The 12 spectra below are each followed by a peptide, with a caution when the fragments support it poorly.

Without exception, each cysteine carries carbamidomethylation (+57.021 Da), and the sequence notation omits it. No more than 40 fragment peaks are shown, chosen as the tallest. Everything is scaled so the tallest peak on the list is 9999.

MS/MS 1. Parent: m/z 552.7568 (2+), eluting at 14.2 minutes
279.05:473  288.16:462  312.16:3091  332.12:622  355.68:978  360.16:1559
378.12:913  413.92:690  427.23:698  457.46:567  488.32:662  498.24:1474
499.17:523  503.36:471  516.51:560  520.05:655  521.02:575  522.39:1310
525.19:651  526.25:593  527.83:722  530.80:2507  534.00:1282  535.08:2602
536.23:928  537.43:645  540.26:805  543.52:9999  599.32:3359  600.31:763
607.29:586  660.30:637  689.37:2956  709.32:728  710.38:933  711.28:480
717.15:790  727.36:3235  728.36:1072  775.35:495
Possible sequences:
1. (fo)-YSVQTADHR (0.85)
Peak annotations: 312.16 -> y2, 427.23 -> y3, 498.24 -> y4, 599.32 -> y5, 727.36 -> y6, 413.92 -> y7^2, 279.05 -> b2, 378.12 -> b3, 607.29 -> b5, 709.32 -> y6-H2O, 710.38 -> y6-NH3, 360.16 -> b3-H2O, 488.32 -> b4-H2O, 660.30 -> b6-H2O, 775.35 -> b7-H2O, 543.52 -> prec-H2O^2, 499.17 -> y4 iso1, 600.31 -> y5 iso1, 711.28 -> y6-NH3 iso1, 728.36 -> y6 iso1

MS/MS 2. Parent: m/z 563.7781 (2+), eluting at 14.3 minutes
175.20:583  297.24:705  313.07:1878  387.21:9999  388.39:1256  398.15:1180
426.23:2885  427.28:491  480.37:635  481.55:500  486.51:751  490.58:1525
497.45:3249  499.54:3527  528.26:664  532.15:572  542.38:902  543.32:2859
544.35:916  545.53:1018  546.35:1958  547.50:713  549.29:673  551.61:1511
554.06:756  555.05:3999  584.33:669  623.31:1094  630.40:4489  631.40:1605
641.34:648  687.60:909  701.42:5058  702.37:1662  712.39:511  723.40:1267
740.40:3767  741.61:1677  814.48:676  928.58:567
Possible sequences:
1. (fo)-ERTEPVDPR (0.50)
2. ERT(fo)EPVDPR (0.05)
The fragments leave the site open.
Peak annotations (best match): 175.20 -> y1, 641.34 -> b5, 740.40 -> b6, 297.24 -> b2-NH3, 398.15 -> b3-NH3, 623.31 -> b5-H2O, 723.40 -> b6-NH3, 387.21 -> y3 or a3, 555.05 -> prec-H2O^2

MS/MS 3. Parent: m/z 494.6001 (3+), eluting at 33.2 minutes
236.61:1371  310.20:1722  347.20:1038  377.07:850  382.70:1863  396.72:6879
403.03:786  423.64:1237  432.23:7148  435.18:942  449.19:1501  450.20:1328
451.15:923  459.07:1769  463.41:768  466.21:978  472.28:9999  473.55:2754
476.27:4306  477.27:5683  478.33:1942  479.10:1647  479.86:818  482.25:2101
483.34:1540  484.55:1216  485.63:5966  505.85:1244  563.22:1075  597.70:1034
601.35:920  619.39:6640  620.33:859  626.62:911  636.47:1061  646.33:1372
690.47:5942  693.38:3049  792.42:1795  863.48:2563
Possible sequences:
1. (fo)-HQTLQGVAFPISR (0.35)
2. HQT(fo)LQGVAFPISR (0.05)
The fragments leave the site open.
Peak annotations (best match): 472.28 -> y4, 619.39 -> y5, 690.47 -> y6, 636.47 -> b5, 693.38 -> b6, 347.20 -> b6^2, 792.42 -> b7, 396.72 -> b7^2, 863.48 -> b8, 432.23 -> b8^2, 505.85 -> b9^2, 601.35 -> y5-H2O, 620.33 -> y5 iso1

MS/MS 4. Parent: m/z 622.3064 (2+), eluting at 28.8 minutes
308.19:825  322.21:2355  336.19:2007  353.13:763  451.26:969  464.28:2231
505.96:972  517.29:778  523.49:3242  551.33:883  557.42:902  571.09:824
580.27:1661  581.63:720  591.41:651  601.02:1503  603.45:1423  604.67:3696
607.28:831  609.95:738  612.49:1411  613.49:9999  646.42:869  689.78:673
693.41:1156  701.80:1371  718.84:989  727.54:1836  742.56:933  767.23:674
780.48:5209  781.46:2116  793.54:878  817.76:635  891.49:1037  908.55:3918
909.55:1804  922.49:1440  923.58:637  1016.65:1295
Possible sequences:
1. (fo)-GLHQSIEEFR (0.85)
Peak annotations: 322.21 -> y2, 451.26 -> y3, 580.27 -> y4, 693.41 -> y5, 780.48 -> y6, 908.55 -> y7, 523.49 -> y8^2, 336.19 -> b3, 464.28 -> b4, 551.33 -> b5, 793.54 -> b7, 922.49 -> b8, 891.49 -> y7-NH3, 646.42 -> b6-H2O, 308.19 -> a3, 613.49 -> prec-H2O^2, 781.46 -> y6 iso1, 909.55 -> y7 iso1, 923.58 -> b8 iso1

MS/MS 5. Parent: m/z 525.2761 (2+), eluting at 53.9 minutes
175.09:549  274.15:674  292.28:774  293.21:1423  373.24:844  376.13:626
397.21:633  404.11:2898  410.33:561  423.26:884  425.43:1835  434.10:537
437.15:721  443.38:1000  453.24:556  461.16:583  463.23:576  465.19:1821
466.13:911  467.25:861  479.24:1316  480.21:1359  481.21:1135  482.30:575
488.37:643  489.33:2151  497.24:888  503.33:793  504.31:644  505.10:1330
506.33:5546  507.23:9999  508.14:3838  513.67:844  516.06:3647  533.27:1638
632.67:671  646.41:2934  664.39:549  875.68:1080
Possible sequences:
1. (fo)-FDILCVVR (0.80)
Peak annotations: 175.09 -> y1, 274.15 -> y2, 373.24 -> y3, 533.27 -> y4, 646.41 -> y5, 404.11 -> b3, 376.13 -> a3, 516.06 -> prec-H2O^2

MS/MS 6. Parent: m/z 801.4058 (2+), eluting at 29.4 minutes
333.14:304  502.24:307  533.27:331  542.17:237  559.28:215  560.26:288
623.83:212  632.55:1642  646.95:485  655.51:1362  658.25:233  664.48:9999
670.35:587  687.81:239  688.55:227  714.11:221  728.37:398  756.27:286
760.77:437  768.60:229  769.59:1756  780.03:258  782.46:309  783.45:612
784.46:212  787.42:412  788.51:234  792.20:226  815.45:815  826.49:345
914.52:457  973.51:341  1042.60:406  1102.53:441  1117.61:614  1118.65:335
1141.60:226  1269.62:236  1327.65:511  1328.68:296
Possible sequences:
1. (fo)-FVPQEM(ox)GVHTVSVK (0.85)
Peak annotations: 333.14 -> y3, 533.27 -> y5, 670.35 -> y6, 769.59 -> y7, 826.49 -> y8, 973.51 -> y9, 1102.53 -> y10, 1327.65 -> y12, 664.48 -> y12^2, 1269.62 -> b11, 655.51 -> y12-H2O^2, 815.45 -> b7-H2O, 914.52 -> b8-H2O

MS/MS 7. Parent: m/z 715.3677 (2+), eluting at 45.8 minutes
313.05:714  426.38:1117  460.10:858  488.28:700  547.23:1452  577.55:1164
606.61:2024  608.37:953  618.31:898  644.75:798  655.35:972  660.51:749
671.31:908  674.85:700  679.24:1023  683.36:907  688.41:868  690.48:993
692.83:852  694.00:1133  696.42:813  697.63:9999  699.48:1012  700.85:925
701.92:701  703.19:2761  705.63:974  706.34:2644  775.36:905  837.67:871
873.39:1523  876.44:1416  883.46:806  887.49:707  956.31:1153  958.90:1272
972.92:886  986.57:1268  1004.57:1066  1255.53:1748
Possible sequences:
1. (fo)-IGNLQTDLSDGLR (0.90)
Peak annotations: 460.10 -> y4, 547.23 -> y5, 660.51 -> y6, 775.36 -> y7, 876.44 -> y8, 1004.57 -> y9, 644.75 -> y12^2, 313.05 -> b3, 426.38 -> b4, 655.35 -> b6, 883.46 -> b8, 1255.53 -> b12, 986.57 -> y9-H2O, 706.34 -> prec-H2O^2

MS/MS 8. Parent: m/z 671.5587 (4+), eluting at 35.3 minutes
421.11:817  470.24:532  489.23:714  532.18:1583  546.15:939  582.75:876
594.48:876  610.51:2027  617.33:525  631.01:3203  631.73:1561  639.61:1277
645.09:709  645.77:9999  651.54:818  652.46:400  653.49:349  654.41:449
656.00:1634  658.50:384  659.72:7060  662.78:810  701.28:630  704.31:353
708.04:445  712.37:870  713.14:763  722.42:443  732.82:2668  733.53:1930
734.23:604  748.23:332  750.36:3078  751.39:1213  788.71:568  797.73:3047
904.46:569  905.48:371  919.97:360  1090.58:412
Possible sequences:
1. (fo)-HGHFGWPGWEM(ox)GPPGNWSPRPPR (0.30)
Peak annotations: 631.01 -> y11^2, 421.11 -> y11^3, 659.72 -> y12^2, 732.82 -> y13^2, 797.73 -> y14^2, 532.18 -> y14^3, 645.77 -> y17^3, 750.36 -> b6, 904.46 -> b8, 1090.58 -> b9, 610.51 -> b10^2, 712.37 -> b12^2, 546.15 -> b5-H2O or b9^2, 751.39 -> b6 iso1, 905.48 -> b8 iso1

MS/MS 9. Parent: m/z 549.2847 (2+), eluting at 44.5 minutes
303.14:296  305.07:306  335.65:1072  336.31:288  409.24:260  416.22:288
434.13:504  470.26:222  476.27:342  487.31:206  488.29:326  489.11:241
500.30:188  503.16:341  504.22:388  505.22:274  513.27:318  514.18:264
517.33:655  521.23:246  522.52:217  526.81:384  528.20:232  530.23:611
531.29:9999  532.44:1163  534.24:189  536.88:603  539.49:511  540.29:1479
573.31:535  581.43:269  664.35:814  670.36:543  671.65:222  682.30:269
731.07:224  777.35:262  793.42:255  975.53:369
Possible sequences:
1. (fo)-IYEFTLQR (0.90)
Peak annotations: 303.14 -> y2, 517.33 -> y4, 664.35 -> y5, 793.42 -> y6, 305.07 -> b2, 434.13 -> b3, 682.30 -> b5, 500.30 -> y4-NH3, 777.35 -> b6-H2O, 540.29 -> prec-H2O^2

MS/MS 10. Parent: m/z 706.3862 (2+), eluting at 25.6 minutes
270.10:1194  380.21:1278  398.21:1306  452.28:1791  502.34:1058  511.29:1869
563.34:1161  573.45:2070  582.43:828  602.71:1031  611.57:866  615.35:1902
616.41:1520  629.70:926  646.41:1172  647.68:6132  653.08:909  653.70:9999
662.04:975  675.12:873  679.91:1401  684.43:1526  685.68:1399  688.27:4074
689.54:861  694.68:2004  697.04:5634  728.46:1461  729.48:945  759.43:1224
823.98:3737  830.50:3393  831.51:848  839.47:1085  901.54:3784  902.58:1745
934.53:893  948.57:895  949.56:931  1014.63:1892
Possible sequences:
1. (fo)-QLQLAQEAAQKR (0.85)
Peak annotations: 502.34 -> y4, 573.45 -> y5, 830.50 -> y7, 901.54 -> y8, 1014.63 -> y9, 270.10 -> b2, 398.21 -> b3, 511.29 -> b4, 582.43 -> b5, 839.47 -> b7, 684.43 -> y6-H2O, 380.21 -> b3-H2O, 697.04 -> prec-H2O^2, 831.51 -> y7 iso1, 902.58 -> y8 iso1

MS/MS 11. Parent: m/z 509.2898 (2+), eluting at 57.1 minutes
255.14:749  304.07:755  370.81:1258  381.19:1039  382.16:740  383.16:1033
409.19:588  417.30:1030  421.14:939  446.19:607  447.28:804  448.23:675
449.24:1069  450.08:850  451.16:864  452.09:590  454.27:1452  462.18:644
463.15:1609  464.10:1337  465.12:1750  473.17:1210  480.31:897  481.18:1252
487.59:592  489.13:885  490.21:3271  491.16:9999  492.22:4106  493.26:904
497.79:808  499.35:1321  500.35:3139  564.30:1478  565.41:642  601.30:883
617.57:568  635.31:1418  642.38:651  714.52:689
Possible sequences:
1. (fo)-LLQAFLER (0.90)
Peak annotations: 304.07 -> y2, 417.30 -> y3, 564.30 -> y4, 635.31 -> y5, 255.14 -> b2, 383.16 -> b3, 454.27 -> b4, 601.30 -> b5, 714.52 -> b6, 500.35 -> prec-H2O^2, 565.41 -> y4 iso1

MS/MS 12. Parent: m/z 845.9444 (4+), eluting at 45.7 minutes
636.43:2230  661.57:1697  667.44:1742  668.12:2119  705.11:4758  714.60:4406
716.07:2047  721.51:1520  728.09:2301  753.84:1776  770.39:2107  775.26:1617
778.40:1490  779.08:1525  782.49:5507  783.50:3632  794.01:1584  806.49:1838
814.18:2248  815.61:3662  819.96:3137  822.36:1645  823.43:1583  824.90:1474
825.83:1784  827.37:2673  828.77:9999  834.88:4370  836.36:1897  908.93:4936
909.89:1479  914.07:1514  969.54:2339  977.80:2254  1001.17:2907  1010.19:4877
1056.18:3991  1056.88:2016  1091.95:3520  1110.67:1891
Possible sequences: none found

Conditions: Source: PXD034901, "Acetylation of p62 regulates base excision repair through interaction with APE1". Organism: Homo sapiens. Conditions of this sample: material: cells; genotype: Flag-p62 K264Q (acetylation-mimic) expression; treatment: pull-down bait Flag-p62-K264Q; extract: Flag-M2 affinity purification. Cleaved with trypsin. The mass spectrometer used was LTQ Orbitrap Elite, with CID as the fragmentation method. MS2 resolution: low (0.5 m/z tolerance).